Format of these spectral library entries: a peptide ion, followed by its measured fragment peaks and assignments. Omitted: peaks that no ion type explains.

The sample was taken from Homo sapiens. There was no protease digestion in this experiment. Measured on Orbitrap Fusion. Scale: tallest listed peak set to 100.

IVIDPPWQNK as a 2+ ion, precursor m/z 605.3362
129.102	3	y1-H2O
159.092	1	imm(W)
185.165	27	a2
213.160	15	b2
229.119	2	int ID
284.140	2	int PW
381.194	2	int PPW
385.203	10	y6 2+
412.200	2	int PWQ
509.252	5	int PPWQ
575.296	3	y4
672.347	14	y5
752.375	5	y6-NH3
769.401	100	y6
884.425	3	y7
997.512	3	y8
Confidence: high, 99%

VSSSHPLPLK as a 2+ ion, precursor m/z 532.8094
110.071	19	imm(H)
129.102	22	y1-H2O
130.086	20	y1-NH3
147.113	32	y1
159.113	15	a2
183.149	13	int PL-CO
187.108	10	b2
211.144	12	int PL
260.197	8	y2
312.130	8	int SSH
357.250	76	y3
399.162	15	int SSSH
470.236	23	a5
470.334	9	y4
480.220	11	b5-H2O
498.231	25	b5
567.387	79	y5
680.373	21	a7
690.355	7	b7-H2O
704.451	17	y6
708.369	52	b7
878.510	47	y8
890.512	10	a9
918.507	12	b9
947.535	11	y9-H2O
965.541	100	y9
Confidence: high, 99%

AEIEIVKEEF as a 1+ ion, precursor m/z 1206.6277
173.092	4	a2
201.087	22	b2
215.139	4	int EI-CO
228.172	6	int VK
243.134	28	int EI
314.171	32	b3
356.217	6	int IEI
357.211	4	int VKE
372.177	4	int EIE
415.220	6	a4
443.214	100	b4
528.301	13	a5
552.267	32	y4
556.299	26	b5
651.337	7	y5
912.501	21	b8
Confidence: high, 99%

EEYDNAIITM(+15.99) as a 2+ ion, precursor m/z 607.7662
102.055	6	a1
136.076	36	imm(Y)
166.053	81	y1
203.103	18	y2-CH4SO
215.139	6	int IT
230.077	7	int DN
231.098	11	a2
241.082	10	b2-H2O
249.090	18	y2-H2O
259.093	11	b2
267.101	100	y2
279.098	11	int YD
301.115	18	int DNA
362.175	12	y3-H2O
380.185	11	y3
393.141	17	int YDN
404.146	5	b3-H2O
414.198	7	int DNAI
464.178	16	int YDNA
519.172	8	b4-H2O
633.217	7	b5-H2O
634.199	7	b5-NH3
704.253	51	b6-H2O
705.239	12	b6-NH3
722.264	22	b6
Confidence: high, 99%